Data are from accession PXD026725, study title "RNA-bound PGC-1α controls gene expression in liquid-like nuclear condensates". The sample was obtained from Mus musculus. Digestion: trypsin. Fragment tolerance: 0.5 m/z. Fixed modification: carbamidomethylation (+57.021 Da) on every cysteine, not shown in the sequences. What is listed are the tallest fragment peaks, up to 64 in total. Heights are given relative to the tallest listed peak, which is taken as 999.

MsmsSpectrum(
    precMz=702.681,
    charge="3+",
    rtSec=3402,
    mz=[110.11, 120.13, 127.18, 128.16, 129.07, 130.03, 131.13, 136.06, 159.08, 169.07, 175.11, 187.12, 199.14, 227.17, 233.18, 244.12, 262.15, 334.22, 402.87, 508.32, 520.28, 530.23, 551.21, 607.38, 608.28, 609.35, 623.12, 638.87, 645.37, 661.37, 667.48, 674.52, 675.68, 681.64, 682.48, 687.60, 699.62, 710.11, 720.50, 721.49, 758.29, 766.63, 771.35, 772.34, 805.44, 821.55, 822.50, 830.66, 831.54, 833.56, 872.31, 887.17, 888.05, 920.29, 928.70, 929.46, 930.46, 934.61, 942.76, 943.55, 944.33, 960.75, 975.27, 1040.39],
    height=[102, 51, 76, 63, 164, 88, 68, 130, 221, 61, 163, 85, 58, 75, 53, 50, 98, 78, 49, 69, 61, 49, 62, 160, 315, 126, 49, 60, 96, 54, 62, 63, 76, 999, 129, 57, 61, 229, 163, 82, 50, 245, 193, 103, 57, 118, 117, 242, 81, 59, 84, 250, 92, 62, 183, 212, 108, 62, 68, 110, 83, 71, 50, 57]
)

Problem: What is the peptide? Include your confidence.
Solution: LSIHGVLLTDQGTYGCESR - confident, 99%

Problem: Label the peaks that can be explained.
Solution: {"y1": 175.11, "y2": 262.15, "y4": 551.21, "y5": 608.28, "y6": 771.35, "y7": 872.31, "y8": 929.46, "b5": 508.32, "b6": 607.38, "b7": 720.50, "b8": 833.56, "b9": 934.61, "y2-H2O": 244.12, "y9-H2O(2+)": 520.28, "imm(H)": 110.11, "imm(Y)": 136.06, "y5 M+1": 609.35, "b7 M+1": 721.49, "y6 M+1": 772.34, "y8 M+1": 930.46}

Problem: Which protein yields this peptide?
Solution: Obscurin-like protein 1 (Obsl1, D3YYU8), residues 1415 to 1433.

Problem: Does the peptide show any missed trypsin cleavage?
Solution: No.

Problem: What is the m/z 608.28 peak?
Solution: At m/z 608.28: y5, corresponding to the last 5 residues (GCESR), charge 1+.

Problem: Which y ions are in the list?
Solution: y1, y2, y4, y5, y6, y7 and y8.